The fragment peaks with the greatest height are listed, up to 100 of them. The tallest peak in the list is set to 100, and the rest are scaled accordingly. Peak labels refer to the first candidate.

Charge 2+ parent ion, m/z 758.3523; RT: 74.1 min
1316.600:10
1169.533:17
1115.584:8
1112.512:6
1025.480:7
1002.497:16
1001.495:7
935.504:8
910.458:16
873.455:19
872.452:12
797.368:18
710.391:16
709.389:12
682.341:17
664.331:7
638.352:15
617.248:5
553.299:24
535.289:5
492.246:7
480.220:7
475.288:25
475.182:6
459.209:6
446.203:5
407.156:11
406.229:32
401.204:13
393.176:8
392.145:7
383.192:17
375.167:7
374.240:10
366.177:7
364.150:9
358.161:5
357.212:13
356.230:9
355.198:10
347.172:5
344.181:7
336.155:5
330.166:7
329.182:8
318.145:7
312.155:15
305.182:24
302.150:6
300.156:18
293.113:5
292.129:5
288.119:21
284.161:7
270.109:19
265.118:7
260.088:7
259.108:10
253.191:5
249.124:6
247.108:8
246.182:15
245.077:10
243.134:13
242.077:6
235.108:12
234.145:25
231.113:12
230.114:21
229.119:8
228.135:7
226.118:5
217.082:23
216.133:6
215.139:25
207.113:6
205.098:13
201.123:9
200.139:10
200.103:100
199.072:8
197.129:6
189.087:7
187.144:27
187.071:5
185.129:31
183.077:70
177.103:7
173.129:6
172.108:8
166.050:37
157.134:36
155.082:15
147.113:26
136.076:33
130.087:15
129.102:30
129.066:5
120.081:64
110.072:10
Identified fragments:
- 147.113: y1
- 234.145: y2
- 305.182: y3
- 406.229: y4
- 553.299: y5
- 682.341: y6
- 797.368: y7
- 910.458: y8
- 1025.480: y9
- 1112.512: y10
- 1169.533: y11
- 1316.600: y12
- 200.103: b2
- 347.172: b3
- 129.102: y1-H2O
- 130.087: y1-NH3
- 216.133: y2-H2O
- 535.289: y5-H2O
- 664.331: y6-H2O
- 183.077: b2-NH3
- 172.108: a2
- 242.077: internal GSD-H2O
- 260.088: internal GSD
- 292.129: internal FGS
- 358.161: internal LDE
- 392.145: internal DEF
- 407.156: internal FGSD
- 120.081: F immonium
Peptide matches:
1. AQFGSDLDEFTASK (99%)
Mods: none
Formula: C66H98N16O25
Calculated monoisotopic mass: 1514.6889 Da
Mass error: +0.8 ppm
Explained intensity: 40%
Bond coverage: 12 of 13
Protein match: ATP synthase subunit alpha (atpA, P63675)
Position in protein: 396-409
Cleavage: one end was not made by the enzyme
Residues whose order the peaks leave open: A1-Q2

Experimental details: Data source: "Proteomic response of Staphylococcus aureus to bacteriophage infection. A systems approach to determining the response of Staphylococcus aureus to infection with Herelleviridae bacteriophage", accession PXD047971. The sample was obtained from Staphylococcus aureus. The proteins had been digested by trypsin. The spectra were recorded on Q Exactive HF.